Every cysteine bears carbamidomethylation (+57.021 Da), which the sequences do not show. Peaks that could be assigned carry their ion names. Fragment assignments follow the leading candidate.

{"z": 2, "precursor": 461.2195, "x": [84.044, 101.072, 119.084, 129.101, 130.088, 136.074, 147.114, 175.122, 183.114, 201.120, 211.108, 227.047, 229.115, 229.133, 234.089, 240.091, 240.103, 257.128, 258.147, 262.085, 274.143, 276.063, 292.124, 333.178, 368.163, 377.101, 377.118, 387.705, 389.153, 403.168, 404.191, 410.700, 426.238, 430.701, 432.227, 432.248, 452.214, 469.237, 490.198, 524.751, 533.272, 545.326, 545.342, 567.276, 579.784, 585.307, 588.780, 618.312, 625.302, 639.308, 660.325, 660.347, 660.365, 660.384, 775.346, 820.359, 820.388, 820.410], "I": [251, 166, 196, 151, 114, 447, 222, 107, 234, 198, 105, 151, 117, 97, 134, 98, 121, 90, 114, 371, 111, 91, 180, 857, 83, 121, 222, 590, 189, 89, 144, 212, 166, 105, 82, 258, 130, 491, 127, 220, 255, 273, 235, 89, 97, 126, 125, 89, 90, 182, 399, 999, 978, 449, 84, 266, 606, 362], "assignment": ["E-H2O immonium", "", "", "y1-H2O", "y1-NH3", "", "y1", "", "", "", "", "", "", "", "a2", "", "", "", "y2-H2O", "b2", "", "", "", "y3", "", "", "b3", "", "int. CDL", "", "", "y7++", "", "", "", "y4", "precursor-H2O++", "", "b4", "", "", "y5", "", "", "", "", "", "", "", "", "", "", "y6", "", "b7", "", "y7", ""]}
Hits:
1. TCDLVGEK | confident, 99%
Modified residues: only the fixed ones | Chemical formula: C37H64N10O15S | Precursor error: -3.1 ppm | Bonds covered: 6 of 7 | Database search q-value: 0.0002 | From protein: Cation-dependent mannose-6-phosphate receptor (M6PR, P20645) | Position in protein: 31-38 | Precursor neutral mass: 920.424 Da

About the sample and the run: The sample was taken from Homo sapiens. The sample: material: induced pluripotent stem cells; strain: 32R1-P32. The peptides result from digestion with trypsin. Acquisition was done on TripleTOF 5600.